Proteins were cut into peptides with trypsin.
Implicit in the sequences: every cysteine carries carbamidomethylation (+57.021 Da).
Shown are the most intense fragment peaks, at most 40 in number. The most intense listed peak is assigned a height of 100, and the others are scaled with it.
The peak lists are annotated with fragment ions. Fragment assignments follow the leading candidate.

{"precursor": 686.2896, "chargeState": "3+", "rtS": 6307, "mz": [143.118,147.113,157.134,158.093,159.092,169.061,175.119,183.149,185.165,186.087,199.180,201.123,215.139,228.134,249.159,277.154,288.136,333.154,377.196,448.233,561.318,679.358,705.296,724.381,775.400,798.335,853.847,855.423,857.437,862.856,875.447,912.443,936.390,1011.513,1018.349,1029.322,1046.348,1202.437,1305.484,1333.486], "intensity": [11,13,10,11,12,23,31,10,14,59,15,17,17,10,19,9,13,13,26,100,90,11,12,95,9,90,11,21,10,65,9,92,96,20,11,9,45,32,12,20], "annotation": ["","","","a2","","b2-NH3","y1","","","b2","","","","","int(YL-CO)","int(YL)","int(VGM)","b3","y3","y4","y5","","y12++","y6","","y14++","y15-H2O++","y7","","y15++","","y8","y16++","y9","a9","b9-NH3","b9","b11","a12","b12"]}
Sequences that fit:
- ANFEGECSEVGMYLAMAR + a sodium ion in place of a proton (+21.982 Da) (site open), probability 0.90